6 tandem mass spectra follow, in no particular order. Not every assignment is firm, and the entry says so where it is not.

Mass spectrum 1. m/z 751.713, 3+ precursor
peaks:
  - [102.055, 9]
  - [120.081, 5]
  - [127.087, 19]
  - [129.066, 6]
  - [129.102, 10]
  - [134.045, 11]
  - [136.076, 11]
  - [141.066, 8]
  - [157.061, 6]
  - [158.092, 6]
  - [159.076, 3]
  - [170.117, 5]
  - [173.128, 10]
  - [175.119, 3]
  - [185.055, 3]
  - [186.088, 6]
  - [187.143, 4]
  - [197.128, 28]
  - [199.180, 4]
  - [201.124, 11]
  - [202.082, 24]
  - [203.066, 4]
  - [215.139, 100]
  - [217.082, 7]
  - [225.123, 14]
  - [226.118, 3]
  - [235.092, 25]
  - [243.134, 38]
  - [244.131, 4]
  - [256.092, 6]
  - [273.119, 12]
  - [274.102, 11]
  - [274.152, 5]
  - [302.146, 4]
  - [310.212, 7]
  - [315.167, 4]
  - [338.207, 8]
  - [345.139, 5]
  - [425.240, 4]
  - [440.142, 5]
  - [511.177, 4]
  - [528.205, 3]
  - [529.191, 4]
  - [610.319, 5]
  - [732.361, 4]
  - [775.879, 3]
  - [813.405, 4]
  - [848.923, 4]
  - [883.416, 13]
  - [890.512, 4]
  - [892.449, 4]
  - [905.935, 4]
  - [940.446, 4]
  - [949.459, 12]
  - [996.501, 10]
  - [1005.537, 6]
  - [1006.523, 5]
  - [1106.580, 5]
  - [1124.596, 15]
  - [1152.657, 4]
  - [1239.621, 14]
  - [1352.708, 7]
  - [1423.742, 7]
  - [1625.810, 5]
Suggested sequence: ELISNASDALDKIRYESLTD
Estimated probability: 99%
Peak labels: {"102.055": "a(1)", "134.045": "y(1)", "136.076": "immonium Y", "141.066": "int(AS-H2O)", "158.092": "int(NA-CO)", "159.076": "int(AS)", "173.128": "int(IS-CO)", "185.055": "int(SD-H2O)", "186.088": "int(NA)", "201.124": "int(IS)", "202.082": "int(SN)", "203.066": "int(SD)", "215.139": "a(2)", "217.082": "y(2)-H2O", "225.123": "b(2)-H2O", "235.092": "y(2)", "243.134": "b(2)", "244.131": "int(DK)", "256.092": "int(ASD-H2O)", "273.119": "int(SNA)", "274.102": "int(ASD)", "315.167": "int(ISN)", "338.207": "b(3)-H2O", "345.139": "int(ASDA)", "425.240": "b(4)-H2O", "610.319": "b(6)-H2O", "813.405": "y(14) 2+", "848.923": "y(15) 2+", "883.416": "y(7)", "940.446": "y(17)-H2O 2+", "949.459": "y(17) 2+", "996.501": "y(8)", "1106.580": "y(9)-H2O", "1124.596": "y(9)", "1239.621": "y(10)", "1352.708": "y(11)", "1423.742": "y(12)", "1625.810": "y(14)"}

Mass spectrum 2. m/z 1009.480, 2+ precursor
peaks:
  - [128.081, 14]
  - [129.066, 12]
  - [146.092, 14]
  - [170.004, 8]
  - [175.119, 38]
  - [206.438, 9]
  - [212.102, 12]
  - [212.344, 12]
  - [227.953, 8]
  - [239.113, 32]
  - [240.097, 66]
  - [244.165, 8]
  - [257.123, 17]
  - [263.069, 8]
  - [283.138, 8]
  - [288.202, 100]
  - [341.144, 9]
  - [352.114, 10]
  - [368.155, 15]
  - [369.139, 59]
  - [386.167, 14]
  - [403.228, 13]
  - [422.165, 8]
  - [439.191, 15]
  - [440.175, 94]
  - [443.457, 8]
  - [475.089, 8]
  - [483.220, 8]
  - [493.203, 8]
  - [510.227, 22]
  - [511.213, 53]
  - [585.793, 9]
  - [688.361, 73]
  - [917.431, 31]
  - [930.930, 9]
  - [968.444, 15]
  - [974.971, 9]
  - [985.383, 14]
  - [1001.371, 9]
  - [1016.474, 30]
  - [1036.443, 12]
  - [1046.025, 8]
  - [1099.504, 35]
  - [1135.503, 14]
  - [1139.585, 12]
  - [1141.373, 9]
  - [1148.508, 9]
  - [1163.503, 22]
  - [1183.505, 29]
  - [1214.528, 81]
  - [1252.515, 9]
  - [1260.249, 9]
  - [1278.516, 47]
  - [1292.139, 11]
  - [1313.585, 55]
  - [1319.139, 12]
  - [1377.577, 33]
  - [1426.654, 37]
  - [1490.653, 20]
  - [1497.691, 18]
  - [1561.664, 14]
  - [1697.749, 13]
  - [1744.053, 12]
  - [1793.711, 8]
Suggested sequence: QQEAALVDM[Oxidation]VNDGVEDLR
Estimated probability: 90%
Peak labels: {"175.119": "y(1)", "239.113": "b(2)-H2O", "240.097": "b(2)-NH3", "257.123": "b(2)", "263.069": "int(DM[Oxidation])", "288.202": "y(2)", "368.155": "b(3)-H2O", "369.139": "b(3)-NH3", "386.167": "b(3)", "403.228": "y(3)", "439.191": "b(4)-H2O", "440.175": "b(4)-NH3", "510.227": "b(5)-H2O", "511.213": "b(5)-NH3", "688.361": "y(6)", "917.431": "y(8)"}

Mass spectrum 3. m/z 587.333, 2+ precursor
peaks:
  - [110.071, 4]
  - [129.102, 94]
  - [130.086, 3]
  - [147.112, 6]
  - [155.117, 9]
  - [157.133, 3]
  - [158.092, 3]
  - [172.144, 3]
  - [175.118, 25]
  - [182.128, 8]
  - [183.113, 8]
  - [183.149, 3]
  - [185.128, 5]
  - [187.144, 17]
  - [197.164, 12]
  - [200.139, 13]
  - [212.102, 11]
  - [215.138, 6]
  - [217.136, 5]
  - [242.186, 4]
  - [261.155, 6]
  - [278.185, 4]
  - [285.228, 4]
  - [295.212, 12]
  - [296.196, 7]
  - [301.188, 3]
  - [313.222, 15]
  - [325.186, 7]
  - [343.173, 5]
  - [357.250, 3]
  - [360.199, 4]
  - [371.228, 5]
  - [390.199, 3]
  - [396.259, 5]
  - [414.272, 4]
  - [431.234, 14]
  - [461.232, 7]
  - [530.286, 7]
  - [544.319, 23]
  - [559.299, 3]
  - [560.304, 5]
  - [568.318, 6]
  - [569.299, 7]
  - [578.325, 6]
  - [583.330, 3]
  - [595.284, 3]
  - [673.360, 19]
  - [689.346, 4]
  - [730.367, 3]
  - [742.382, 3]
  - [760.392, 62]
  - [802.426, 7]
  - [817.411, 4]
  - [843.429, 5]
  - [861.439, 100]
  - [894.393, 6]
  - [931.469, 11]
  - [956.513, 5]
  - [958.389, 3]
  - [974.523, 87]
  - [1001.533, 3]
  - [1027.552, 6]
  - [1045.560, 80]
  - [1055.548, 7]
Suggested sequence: KALTSELANAR
Estimated probability: 99%
Peak labels: {"157.133": "int(AL-CO)", "158.092": "y(1)-NH3", "172.144": "a(2)", "175.118": "y(1)", "182.128": "b(2)-H2O", "183.113": "b(2)-NH3", "185.128": "int(AL)", "187.144": "int(LT-CO)", "200.139": "b(2)", "215.138": "int(LT)", "285.228": "a(3)", "295.212": "b(3)-H2O", "296.196": "b(3)-NH3", "313.222": "b(3)", "343.173": "y(3)-NH3", "360.199": "y(3)", "396.259": "b(4)-H2O", "414.272": "b(4)", "431.234": "y(4)", "544.319": "y(5)", "578.325": "prec-H2O 2+", "673.360": "y(6)", "742.382": "y(7)-H2O", "760.392": "y(7)", "843.429": "y(8)-H2O", "861.439": "y(8)", "956.513": "y(9)-H2O", "974.523": "y(9)", "1027.552": "y(10)-H2O", "1045.560": "y(10)"}

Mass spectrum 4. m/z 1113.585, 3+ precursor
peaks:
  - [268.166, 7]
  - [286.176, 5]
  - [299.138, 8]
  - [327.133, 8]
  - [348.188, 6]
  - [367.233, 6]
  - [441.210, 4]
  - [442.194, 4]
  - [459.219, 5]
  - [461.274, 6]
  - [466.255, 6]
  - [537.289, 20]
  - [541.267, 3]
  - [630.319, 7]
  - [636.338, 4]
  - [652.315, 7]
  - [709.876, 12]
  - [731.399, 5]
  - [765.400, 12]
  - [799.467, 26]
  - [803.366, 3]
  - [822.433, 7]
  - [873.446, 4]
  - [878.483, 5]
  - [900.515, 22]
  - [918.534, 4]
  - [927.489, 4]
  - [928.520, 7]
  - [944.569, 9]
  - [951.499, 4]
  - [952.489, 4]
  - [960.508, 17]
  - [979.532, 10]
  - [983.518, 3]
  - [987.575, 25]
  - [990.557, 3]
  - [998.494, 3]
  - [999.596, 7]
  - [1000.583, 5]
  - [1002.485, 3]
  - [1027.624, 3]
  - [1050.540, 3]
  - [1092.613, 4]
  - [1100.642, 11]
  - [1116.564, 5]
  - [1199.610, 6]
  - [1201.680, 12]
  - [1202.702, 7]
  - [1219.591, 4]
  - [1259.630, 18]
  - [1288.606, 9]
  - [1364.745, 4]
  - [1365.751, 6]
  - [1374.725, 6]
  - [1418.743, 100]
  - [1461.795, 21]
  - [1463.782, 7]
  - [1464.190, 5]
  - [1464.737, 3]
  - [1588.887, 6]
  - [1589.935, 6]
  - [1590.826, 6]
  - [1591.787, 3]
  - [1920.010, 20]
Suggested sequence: [Acetyl]-EAQRIAESNHIKLSGSNPYTTVTPQIINSK
Estimated probability: 90%
Peak labels: {"348.188": "y(3)", "461.274": "y(4)", "731.399": "y(13) 2+", "799.467": "y(7)", "873.446": "b(16)-H2O 2+", "900.515": "y(8)", "951.499": "y(18)-H2O 2+", "960.508": "y(18) 2+", "1100.642": "y(10)", "1201.680": "y(11)", "1364.745": "y(12)", "1365.751": "y(12) iso1", "1461.795": "y(13)", "1920.010": "y(18)"}

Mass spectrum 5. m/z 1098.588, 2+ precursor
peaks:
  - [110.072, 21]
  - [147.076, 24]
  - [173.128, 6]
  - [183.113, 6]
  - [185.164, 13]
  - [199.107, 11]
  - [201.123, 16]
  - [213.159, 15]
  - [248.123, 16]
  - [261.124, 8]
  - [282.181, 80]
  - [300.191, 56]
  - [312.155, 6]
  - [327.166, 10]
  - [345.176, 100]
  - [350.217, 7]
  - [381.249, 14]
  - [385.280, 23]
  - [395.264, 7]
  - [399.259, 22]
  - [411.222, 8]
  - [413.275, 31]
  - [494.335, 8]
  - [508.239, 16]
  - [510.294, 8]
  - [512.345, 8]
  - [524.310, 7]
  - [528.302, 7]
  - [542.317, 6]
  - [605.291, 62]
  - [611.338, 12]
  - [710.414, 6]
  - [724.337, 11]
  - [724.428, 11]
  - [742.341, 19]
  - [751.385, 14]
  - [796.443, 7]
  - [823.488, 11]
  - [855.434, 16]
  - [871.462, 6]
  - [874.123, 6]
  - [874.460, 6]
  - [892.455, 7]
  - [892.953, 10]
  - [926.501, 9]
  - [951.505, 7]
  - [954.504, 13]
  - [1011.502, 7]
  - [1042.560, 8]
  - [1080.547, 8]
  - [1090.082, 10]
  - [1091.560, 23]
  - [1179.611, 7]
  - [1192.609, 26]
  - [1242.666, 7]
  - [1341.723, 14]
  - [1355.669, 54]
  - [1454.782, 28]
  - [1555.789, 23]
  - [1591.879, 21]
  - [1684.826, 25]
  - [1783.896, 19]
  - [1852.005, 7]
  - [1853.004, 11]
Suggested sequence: ISVIVETVYTHVLHPYPTQ
Estimated probability: 99%
Peak labels: {"110.072": "immonium H", "147.076": "y(1)", "173.128": "a(2)", "183.113": "b(2)-H2O", "185.164": "int(VI-CO)", "199.107": "int(PT)", "201.123": "b(2)", "213.159": "int(VI)", "248.123": "y(2)", "261.124": "int(PY)", "282.181": "b(3)-H2O", "300.191": "b(3)", "327.166": "y(3)-H2O", "345.176": "y(3)", "350.217": "int(HVL)", "385.280": "a(4)", "395.264": "b(4)-H2O", "399.259": "int(SVIV)", "413.275": "b(4)", "494.335": "b(5)-H2O", "508.239": "y(4)", "512.345": "b(5)", "605.291": "y(5)", "724.337": "y(6)-H2O", "724.428": "b(7)-H2O", "796.443": "b(14) 2+", "823.488": "b(8)-H2O", "855.434": "y(7)", "892.455": "y(15) 2+", "892.953": "y(15) 2+ iso1", "926.501": "b(16) 2+", "954.504": "y(8)", "1090.082": "prec-NH3 2+", "1091.560": "y(9)", "1192.609": "y(10)", "1242.666": "b(11)", "1355.669": "y(11)", "1555.789": "y(13)", "1591.879": "b(14)", "1684.826": "y(14)", "1783.896": "y(15)", "1852.005": "b(16)", "1853.004": "b(16) iso1"}

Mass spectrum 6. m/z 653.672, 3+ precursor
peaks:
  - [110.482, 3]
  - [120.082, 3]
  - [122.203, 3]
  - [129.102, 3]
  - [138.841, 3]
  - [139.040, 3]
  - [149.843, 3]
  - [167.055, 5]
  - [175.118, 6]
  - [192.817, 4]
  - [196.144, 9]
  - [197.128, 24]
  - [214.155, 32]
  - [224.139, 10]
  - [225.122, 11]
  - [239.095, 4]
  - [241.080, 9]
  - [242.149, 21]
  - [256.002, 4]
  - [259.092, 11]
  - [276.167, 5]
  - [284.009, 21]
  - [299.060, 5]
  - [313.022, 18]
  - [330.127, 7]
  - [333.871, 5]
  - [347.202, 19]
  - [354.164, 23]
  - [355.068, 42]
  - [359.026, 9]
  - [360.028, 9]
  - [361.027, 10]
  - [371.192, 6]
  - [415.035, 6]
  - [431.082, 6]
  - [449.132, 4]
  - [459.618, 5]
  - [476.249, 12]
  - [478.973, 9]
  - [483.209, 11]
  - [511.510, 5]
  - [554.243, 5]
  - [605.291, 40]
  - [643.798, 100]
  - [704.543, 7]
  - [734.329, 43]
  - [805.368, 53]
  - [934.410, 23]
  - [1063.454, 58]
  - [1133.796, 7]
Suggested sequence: KQ[Deamidated]LKRQLEEAEEEATR
Estimated probability: 65%
Next best: KQLKRQ[Deamidated]LEEAEEEATR (20%); KQLKRQLEEAEEEATR picked at isotope +1 (10%)
Peak labels, taking the likeliest candidate: {"175.118": "y(1)", "214.155": "int(QL-CO)", "241.080": "int(EE-H2O)", "242.149": "int(QL)", "259.092": "int(EE)", "276.167": "y(2)", "330.127": "int(EEA)", "347.202": "y(3)", "371.192": "int(QLE)", "476.249": "y(4)", "605.291": "y(5)", "643.798": "y(11)-H2O 2+", "734.329": "y(6)", "805.368": "y(7)", "934.410": "y(8)", "1063.454": "y(9)"}

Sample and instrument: Sample from Homo sapiens. Fragmented using HCD.